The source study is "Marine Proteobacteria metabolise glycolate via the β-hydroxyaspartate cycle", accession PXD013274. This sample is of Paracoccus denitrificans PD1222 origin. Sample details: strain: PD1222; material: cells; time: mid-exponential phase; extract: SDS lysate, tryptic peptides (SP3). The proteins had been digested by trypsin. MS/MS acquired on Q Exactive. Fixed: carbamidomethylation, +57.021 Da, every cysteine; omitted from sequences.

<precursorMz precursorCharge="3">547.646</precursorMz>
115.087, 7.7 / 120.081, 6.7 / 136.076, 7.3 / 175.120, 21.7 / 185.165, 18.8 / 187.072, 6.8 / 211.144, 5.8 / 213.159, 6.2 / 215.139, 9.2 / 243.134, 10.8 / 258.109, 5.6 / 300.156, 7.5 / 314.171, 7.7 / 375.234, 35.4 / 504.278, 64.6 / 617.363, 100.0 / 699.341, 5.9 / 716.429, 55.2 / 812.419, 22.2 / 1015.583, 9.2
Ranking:
  AAIEAGLGELVLESLR (0.90)
Modifications: none
Calculated mass: 1639.9145 Da
Explained intensity: 94%
Backbone bonds with an ion: 7 of 15
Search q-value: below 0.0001
Protein: Orn/DAP/Arg decarboxylase 2 (Pden_1290, A1B1K1)
Residues: 106-121
Taxon: Paracoccus denitrificans
Residues whose order the peaks leave open: A1-L7, G8-E9, S14-L15
Peak assignments: 175.120 y1, 375.234 y3, 504.278 y4, 617.363 y5, 716.429 y6, 1015.583 y9, 812.419 b9, 115.087 a2, 185.165 internal LV-CO, 187.072 internal GE, 213.159 internal LV, 215.139 internal IE-CO, 243.134 internal IE, 258.109 internal EAG, 300.156 internal LGE, 314.171 internal AIE